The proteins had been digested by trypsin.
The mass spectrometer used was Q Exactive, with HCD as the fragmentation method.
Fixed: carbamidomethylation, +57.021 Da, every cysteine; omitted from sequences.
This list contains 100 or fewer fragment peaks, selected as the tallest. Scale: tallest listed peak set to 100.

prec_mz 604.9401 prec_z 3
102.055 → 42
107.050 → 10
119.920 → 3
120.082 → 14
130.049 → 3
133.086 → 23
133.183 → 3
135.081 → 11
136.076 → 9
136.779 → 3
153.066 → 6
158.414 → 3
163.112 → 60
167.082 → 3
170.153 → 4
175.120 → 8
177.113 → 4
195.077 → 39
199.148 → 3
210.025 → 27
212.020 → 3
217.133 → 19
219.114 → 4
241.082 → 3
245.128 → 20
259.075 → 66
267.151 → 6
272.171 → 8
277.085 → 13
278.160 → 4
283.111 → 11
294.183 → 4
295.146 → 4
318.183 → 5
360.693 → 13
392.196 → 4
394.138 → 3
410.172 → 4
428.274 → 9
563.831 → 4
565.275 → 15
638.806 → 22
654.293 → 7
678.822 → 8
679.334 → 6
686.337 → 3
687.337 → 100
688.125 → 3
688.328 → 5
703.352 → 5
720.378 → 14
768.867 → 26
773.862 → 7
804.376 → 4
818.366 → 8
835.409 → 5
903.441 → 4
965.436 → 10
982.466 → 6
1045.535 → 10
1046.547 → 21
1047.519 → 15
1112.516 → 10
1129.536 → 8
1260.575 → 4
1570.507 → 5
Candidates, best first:
  (ac)-SM(ox)YPFFFDYERPR: confident, 99%
PTMs: acetylation on the N-terminus and oxidation on M2
Molecular formula: C86H113N19O23S
Theoretical neutral mass: 1811.7977 Da
Precursor error: +0.4 ppm
Intensity explained: 59%
Observed mass: 1811.798 Da
Peak identities: 102.055 = a1, 120.082 = immonium F, 130.049 = b1, 136.076 = immonium Y, 175.120 = y1, 217.133 = internal-PF-CO, 245.128 = internal-PF, 259.075 = b2-H2O, 267.151 = internal-FF-CO, 272.171 = y2, 277.085 = b2, 295.146 = internal-FF, 360.693 = y5 2+, 392.196 = internal-PFF, 410.172 = internal-FFD, 428.274 = y3, 565.275 = y8 2+, 638.806 = y9 2+, 654.293 = internal-PFFFD, 678.822 = y10-NH3 2+, 687.337 = y10 2+, 703.352 = y5-NH3, 720.378 = y5, 768.867 = y11 2+, 835.409 = y6, 965.436 = y7-NH3, 982.466 = y7, 1112.516 = y8-NH3, 1129.536 = y8